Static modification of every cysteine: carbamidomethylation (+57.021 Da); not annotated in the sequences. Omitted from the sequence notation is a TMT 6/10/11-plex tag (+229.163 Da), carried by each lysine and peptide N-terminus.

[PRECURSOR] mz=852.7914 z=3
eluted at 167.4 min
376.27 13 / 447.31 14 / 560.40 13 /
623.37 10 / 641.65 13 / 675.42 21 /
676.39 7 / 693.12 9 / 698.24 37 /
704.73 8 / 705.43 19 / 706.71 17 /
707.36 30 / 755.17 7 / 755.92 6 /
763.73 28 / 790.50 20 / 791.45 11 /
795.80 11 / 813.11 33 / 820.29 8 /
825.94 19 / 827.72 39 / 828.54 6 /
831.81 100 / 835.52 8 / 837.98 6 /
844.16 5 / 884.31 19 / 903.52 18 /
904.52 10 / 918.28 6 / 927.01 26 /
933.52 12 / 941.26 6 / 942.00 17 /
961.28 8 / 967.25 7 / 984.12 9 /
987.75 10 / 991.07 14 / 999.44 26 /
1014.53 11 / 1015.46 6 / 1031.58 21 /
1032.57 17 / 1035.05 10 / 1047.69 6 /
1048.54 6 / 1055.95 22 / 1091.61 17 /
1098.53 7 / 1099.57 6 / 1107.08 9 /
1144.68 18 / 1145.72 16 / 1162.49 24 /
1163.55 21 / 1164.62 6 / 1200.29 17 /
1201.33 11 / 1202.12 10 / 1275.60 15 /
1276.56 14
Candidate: AM(+15.99)EVEIEDLHLQIDDIAK (99%)
Mods: oxidation on M2 | Formula: C106[13C]8H188N24[15N]2O37S | Calculated mass: 2555.3559 Da | Error: -1.4 ppm | Share of listed intensity explained: 45% | Bonds covered: 13 of 17 | Protein match: Unconventional myosin-XVIIIa (MYO18A, Q92614) | Observed mass: 2555.352 Da
Fragment annotation: 376.27 -> y1 +K | 447.31 -> y2 +A | 560.40 -> y3 +I | 675.42 -> y4 +D | 790.50 -> y5 +D | 903.52 -> y6 +I | 1031.58 -> y7 +Q | 1144.68 -> y8 +L | 641.65 -> y9++ +H | 698.24 -> y10++ +L | 755.92 -> y11++ +D | 820.29 -> y12++ +E | 676.39 -> b4 | 1162.49 -> b8 | 1275.60 -> b9 +L | 706.71 -> b10++ +H | 763.73 -> b11++ +L | 827.72 -> b12++ +Q | 999.44 -> b15++ +IDD | 1014.53 -> y7-NH3 | 791.45 -> y5 iso1 | 904.52 -> y6 iso1 | 1015.46 -> y7-NH3 iso1 | 1145.72 -> y8 iso1 | 1163.55 -> b8 iso1 | 1276.56 -> b9 iso1

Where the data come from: Organism(s): Homo sapiens. Experimental condition: run type: fraction series; strain: Jurkat; material: cells; health: T-cell acute lymphoblastic leukemia cell line; time: 4 hours; tmt channels: vehicle (DMSO) x3, ALV1 1 µM, ALV2 1 µM; fraction: 5. The digest was prepared with trypsin. Instrument: Orbitrap Fusion Lumos (fragmentation by CID). Fragment tolerance: 0.5 m/z.